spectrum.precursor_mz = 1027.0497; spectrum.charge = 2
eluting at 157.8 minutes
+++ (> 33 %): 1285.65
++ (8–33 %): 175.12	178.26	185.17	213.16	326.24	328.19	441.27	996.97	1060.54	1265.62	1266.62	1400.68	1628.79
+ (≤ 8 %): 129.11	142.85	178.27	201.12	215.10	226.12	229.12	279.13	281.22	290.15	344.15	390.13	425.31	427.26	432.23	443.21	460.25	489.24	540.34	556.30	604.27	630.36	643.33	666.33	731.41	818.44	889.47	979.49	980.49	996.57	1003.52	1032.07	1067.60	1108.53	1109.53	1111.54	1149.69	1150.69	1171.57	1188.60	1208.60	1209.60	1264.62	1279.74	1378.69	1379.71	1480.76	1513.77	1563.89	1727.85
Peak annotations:
y1 +R: 175.12
y2 +D: 290.15
y4 +GI: 460.25
y6 +GL: 630.36
y7 +T: 731.41
y8 +S: 818.44
y9 +A: 889.47
y10 +N: 1003.52
y11 +G: 1060.54
y12 +Q: 1188.60
y13 +P: 1285.65
y13^2+: 643.33
y14 +D: 1400.68
y15 +L: 1513.77
y16 +D: 1628.79
y17 +V: 1727.85
b2 +VL: 213.16
b3 +I: 326.24
b4 +V: 425.31
b5 +D: 540.34
b15: 1480.76
y12-NH3: 1171.57
a2: 185.17
int DL-CO: 201.12
int VD: 215.10
int PQ: 226.12
int DL: 229.12
int IVD: 328.19
int DLD: 344.15
int LIVD: 441.27
int VDLD: 443.21
Proposed sequence: VLIVDLDPQGNASTGLGIDR 99%
Modifications: none; Intensity explained: 64%; Bonds covered: 17 of 19; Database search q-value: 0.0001; Protein: Chromosome partitioning protein ParA (parA2, Q2K2S3); Residues: 38-57

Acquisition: Organism of origin: Rhizobium etli CFN 42. Conditions of this sample: strain: CFN42; material: free-living cells; setting: free-living culture; time: 6 h growth; medium: minimal medium with ammonium chloride and succinate. Proteins were digested with trypsin. The measurements used LTQ as the mass spectrometer and HCD for fragmentation.